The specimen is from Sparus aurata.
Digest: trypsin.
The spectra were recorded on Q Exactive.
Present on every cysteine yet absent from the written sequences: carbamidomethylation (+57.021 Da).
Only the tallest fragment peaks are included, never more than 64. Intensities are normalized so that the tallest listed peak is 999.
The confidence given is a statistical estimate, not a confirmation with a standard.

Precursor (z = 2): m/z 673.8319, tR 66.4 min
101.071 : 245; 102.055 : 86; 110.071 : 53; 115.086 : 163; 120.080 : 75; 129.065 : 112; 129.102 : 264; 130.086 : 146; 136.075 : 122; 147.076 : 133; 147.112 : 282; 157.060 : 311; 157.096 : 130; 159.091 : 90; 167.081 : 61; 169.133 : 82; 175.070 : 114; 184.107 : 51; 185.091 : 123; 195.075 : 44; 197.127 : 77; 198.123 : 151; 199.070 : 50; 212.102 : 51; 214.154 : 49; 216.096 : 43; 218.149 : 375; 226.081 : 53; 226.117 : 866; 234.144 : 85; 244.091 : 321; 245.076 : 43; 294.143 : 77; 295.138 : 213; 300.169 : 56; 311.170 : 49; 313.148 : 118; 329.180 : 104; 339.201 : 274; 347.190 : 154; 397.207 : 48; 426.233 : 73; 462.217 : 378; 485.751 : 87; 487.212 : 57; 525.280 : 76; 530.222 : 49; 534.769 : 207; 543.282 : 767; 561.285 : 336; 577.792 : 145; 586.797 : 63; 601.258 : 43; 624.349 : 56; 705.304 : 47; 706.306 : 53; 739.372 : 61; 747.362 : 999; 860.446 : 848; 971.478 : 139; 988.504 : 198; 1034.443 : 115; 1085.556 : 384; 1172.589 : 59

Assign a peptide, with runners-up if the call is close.
SSSPQIWVDEAK
Assignment confidence: near certain, 99%

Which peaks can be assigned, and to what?
y(1) (147.112) | y(2) (218.149) | y(3) (347.190) | y(4) (462.217) | y(5) (561.285) | y(6) (747.362) | y(7) (860.446) | y(8) (988.504) | y(9) (1085.556) | y(9)(2+) (543.282) | y(10) (1172.589) | y(10)(2+) (586.797) | b(2) (175.070) | b(5) (487.212) | y(1)-18 (129.102) | y(1)-17 (130.086) | y(3)-18 (329.180) | y(8)-17 (971.478) | y(8)-18(2+) (485.751) | y(9)-17(2+) (534.769) | y(10)-18(2+) (577.792) | b(2)-18 (157.060) | b(3)-18 (244.091) | a(2) (147.076) | int. SP-28 (157.096) | int. SP-18 (167.081) | int. SP (185.091) | int. PQ-28 (198.123) | int. PQ (226.117) | int. DE (245.076) | int. SPQ-18 (295.138) | int. IW (300.169) | int. SPQ (313.148) | int. PQI (339.201) | int. SPQI (426.233) | int. PQIW (525.280) | int. WVDE (530.222) | int. PQIWV (624.349) | int. PQIWVD (739.372) | Imm-Q (101.071) | Imm-E (102.055) | Imm-W (159.091)

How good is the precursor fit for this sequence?
Expected m/z 673.8330; deviation -1.6 ppm.

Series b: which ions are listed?
b2 and b5.